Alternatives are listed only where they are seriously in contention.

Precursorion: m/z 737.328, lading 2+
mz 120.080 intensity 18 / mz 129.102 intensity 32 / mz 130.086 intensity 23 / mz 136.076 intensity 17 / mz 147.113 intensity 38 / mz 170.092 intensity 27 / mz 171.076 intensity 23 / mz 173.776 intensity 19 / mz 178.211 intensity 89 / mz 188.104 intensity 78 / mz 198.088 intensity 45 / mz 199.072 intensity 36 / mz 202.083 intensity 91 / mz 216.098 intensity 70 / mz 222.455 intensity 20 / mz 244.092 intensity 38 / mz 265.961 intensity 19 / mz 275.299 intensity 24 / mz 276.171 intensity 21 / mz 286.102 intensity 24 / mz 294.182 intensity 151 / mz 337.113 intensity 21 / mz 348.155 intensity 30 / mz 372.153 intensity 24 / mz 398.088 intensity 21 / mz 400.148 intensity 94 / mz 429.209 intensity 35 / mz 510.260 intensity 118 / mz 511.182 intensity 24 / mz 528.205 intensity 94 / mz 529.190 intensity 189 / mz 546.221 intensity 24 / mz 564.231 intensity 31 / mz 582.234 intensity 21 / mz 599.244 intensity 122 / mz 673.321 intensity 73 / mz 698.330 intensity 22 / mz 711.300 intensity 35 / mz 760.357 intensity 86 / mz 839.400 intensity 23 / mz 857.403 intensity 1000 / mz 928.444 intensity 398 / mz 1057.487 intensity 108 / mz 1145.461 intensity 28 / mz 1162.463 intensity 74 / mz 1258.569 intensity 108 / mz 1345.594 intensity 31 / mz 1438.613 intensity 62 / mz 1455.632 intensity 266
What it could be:
* QSSNEAPSYSEFK	99%
Modified residues: none
Chemical formula: C63H92N16O25
Backbone bonds with an ion: 10 of 12
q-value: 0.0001
Protein match: DNA/RNA-binding protein KIN17 (LOC113505584, A0A7E5WV58)
Protein's organism: Trichoplusia ni
Neutral mass: 1472.641 Da
Marked peaks: 120.080 = immonium F, 129.102 = y1-H2O, 130.086 = y1-NH3, 136.076 = immonium Y, 147.113 = y1, 188.104 = a2, 198.088 = b2-H2O, 199.072 = b2-NH3, 202.083 = int(SN), 216.098 = b2, 244.092 = int(NE), 276.171 = y2-H2O, 286.102 = b3-NH3, 294.182 = y2, 348.155 = int(PSY), 400.148 = b4-NH3, 429.209 = y7++, 510.260 = y4, 528.205 = b5-H2O, 529.190 = b5-NH3, 546.221 = b5, 564.231 = int(PSYSE), 599.244 = b6-H2O, 673.321 = y5, 711.300 = int(PSYSEF), 760.357 = y6, 839.400 = y7-H2O, 857.403 = y7, 928.444 = y8, 1057.487 = y9, 1162.463 = b11-H2O, 1258.569 = y11, 1345.594 = y12

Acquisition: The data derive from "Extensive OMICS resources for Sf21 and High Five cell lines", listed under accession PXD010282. Species listed for the study: Spodoptera frugiperda and Trichoplusia ni. Sample conditions: strain: High Five; material: cells; extract: tryptic peptides, high pH reversed-phase prefractionated; method: MaxQuant Andromeda peak list, HCD FTMS. The protease used was trypsin. Charge deconvolution was applied to those fragments whose charge was readable.